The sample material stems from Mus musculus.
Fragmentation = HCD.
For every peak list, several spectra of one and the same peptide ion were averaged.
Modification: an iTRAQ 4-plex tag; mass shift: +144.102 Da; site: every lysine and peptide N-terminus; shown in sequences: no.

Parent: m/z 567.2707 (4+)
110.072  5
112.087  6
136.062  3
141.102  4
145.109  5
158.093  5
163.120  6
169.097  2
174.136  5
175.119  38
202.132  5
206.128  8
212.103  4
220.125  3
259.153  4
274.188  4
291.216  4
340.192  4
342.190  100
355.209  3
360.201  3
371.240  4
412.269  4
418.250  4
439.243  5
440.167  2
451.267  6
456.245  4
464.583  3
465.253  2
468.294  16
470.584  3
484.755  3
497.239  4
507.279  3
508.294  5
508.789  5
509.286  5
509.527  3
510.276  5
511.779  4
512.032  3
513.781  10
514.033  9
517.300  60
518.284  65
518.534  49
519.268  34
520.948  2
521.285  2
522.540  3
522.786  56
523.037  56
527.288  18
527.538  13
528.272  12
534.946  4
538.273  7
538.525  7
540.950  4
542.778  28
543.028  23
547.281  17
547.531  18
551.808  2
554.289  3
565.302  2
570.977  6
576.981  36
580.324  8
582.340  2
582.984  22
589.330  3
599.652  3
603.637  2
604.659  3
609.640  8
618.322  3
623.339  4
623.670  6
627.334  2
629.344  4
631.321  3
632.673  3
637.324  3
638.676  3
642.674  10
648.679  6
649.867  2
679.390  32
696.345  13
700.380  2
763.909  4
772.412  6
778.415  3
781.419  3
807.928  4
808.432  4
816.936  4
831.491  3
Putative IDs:
  GGT(ph)PAGSTRGS(ph)PTRPNPPVR [leaning, 75%]
  GGT(ph)PAGSTRGSPT(ph)RPNPPVR [doubtful, 15%]
Positional isomers that this scan does not fully resolve.
Protein: Dihydropyrimidinase-related protein 3 (Dpysl3, Q62188)
Fragment matches for the leading candidate:
342.19	b3-H3PO4
517.30	y9++
175.12	y1
679.39	y6
542.78	prec-H3PO4++++
543.03	prec-H3PO4++++ 13C
468.29	y4
580.32	y11-H3PO4++
609.64	y17+++
112.09	R-NH3 immonium
451.27	y4-NH3
508.29	y9-H2O++
439.24	b4-H3PO4
510.28	b5-H3PO4
509.29	y9-NH3++ 13C
158.09	y1-NH3
202.13	b1
508.79	y9-NH3++
174.14	a1
145.11	cleaved tag
259.15	b2
274.19	y2
418.25	y7++
456.25	b9-H3PO4++
371.24	y3
484.76	b10-H3PO4++
355.21	int. PTR
551.81	y10-H3PO4++
465.25	int. RPNP
440.17	b3
582.34	y5